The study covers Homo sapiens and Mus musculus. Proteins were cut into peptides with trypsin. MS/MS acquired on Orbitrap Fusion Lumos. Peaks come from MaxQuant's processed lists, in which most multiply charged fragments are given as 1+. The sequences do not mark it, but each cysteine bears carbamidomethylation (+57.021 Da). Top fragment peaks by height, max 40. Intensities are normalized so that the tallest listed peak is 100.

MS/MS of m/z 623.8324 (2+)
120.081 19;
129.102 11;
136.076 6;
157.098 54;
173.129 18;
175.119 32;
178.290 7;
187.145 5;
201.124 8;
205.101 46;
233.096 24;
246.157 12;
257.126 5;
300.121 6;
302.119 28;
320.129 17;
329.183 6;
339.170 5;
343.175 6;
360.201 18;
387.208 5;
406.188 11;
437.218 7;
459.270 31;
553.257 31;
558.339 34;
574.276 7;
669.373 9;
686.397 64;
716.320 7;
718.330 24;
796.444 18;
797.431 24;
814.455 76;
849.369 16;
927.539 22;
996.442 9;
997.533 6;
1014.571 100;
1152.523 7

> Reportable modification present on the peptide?
No modifications to list.

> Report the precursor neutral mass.
1245.650 Da, calculated as (m/z − 1.00728) × 2.

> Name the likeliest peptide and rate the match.
TMSLQQVVNAR
How sure: 99%

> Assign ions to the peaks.
1014.571	y9
814.455	y7
686.397	y6
205.101	a2
558.339	y5
175.119	y1
459.270	y4
302.119	b3-H2O
233.096	b2
797.431	y7-NH3
927.539	y8
360.201	y3
173.129	SL-CO internal
320.129	b3
246.157	y2
669.373	y6-NH3
201.124	SL internal
343.175	y3-NH3
329.183	SLQ internal
257.126	QQ internal

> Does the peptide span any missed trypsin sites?
Zero.

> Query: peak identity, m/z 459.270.
m/z 459.270 is due to y4, that is, the last 4 residues (VNAR), charge 1+.

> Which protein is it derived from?
Unconventional myosin-Vb (Myo5b, P21271, Mus musculus), residues 391 to 401.

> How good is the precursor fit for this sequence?
Error +0.2 ppm vs. calculated m/z 623.8323.